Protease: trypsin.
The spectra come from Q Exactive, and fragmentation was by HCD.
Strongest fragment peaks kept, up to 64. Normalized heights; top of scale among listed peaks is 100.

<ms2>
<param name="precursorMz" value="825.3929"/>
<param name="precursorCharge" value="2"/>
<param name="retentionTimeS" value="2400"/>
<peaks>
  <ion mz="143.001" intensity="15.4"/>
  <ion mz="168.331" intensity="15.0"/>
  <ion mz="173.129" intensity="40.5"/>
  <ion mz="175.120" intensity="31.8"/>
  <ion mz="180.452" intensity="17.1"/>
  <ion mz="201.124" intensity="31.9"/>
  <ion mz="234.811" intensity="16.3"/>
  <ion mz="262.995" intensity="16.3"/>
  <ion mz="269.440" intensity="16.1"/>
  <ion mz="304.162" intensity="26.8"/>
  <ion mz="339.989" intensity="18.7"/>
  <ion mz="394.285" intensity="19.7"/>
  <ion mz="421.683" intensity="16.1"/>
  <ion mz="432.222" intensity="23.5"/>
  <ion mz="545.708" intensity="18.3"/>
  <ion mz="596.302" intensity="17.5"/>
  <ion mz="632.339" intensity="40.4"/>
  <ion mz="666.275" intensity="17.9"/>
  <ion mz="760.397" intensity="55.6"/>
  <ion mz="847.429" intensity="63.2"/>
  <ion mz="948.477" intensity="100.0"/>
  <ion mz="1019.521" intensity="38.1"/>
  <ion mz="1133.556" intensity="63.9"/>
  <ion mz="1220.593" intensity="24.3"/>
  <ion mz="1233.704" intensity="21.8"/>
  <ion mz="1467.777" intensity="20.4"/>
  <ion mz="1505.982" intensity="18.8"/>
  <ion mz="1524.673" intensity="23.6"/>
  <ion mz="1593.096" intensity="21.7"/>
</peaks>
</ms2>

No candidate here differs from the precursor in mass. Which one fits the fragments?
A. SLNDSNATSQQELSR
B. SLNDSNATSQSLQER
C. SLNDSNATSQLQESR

Candidate B: SLNDSNATSQSLQER. b and y ion matches: 9 for A, 11 for B and 9 for C.

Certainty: 99%
Peak assignments: 948.477 is y8 | 1133.556 is y10 | 847.429 is y7 | 760.397 is y6 | 173.129 is a2 | 632.339 is y5 | 1019.521 is y9 | 201.124 is b2 | 175.120 is y1 | 304.162 is y2 | 1220.593 is y11 | 432.222 is y3